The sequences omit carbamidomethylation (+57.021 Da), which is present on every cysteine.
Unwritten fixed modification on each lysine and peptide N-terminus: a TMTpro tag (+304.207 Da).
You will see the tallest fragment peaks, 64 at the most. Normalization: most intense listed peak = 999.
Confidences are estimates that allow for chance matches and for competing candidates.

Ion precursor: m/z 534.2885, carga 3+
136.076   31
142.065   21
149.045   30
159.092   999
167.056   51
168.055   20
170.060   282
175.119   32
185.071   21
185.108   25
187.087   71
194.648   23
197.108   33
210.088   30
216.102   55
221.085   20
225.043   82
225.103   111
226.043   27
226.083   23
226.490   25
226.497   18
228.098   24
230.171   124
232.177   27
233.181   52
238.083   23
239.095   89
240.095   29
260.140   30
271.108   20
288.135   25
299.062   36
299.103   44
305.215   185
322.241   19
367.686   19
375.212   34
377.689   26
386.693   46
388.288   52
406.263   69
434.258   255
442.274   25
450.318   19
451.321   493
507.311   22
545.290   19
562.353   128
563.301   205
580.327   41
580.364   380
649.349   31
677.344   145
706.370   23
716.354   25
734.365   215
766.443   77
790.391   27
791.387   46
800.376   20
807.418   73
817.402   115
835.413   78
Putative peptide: EENGTWEK [confident, 99%]
Precursor mass error: +2.9 ppm | Intensity explained: 66% | Cleavages seen: 7 of 7 | Observed mass: 1599.844 Da | Residues the ladder does not order: none
Marked peaks: 451.321 = y1, 580.364 = y2, 766.443 = y3, 434.258 = b1, 563.301 = b2, 677.344 = b3, 734.365 = b4, 835.413 = b5, 562.353 = y2-H2O, 375.212 = y3-NH3(2+), 545.290 = b2-H2O, 716.354 = b4-H2O, 817.402 = b5-H2O, 406.263 = a1, 649.349 = a3, 706.370 = a4, 807.418 = a5, 260.140 = TW-CO internal, 288.135 = TW internal, 159.092 = imm W, 305.215 = whole tag

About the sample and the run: Species of origin: Rattus norvegicus. Enzymatic digestion was performed using trypsin. The instrument was Orbitrap Fusion, and the fragmentation method was HCD.